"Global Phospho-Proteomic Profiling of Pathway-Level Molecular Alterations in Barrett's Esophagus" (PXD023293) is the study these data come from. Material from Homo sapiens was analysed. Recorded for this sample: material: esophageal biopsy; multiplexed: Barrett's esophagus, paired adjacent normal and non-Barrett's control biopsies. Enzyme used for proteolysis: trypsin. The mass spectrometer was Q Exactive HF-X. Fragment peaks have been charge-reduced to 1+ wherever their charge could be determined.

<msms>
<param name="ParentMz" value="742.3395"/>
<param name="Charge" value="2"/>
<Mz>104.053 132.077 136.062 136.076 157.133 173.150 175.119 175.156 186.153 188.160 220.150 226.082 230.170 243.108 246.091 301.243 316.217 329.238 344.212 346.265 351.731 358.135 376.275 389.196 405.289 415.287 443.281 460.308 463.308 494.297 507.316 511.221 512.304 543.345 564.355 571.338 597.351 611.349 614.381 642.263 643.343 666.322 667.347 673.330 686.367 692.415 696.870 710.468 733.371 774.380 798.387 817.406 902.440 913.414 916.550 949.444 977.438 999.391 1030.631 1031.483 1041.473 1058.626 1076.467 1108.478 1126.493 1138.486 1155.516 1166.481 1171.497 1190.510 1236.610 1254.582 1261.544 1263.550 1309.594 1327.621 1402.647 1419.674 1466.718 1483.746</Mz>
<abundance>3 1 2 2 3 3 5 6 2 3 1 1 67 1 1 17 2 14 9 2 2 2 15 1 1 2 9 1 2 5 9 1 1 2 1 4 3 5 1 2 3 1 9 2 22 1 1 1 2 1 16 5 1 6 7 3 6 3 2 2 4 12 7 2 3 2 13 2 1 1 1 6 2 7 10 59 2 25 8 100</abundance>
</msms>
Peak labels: y1 175.119; b1 344.212; b3 512.304; b4 643.343; b5 774.380; b6 902.440; b7 1031.483; y3-CH4SO 389.196; y9-CH4SO 1076.467; a1 316.217; Imm-M 104.053; intact tag 230.170
Leading candidate: [TMT6plex]-NPAMMQEM[Oxidation]MR (confidence 50%); or [TMT6plex]-NPAMMQEMM[Oxidation]R (confidence 40%)
Measured neutral mass: 1482.664 Da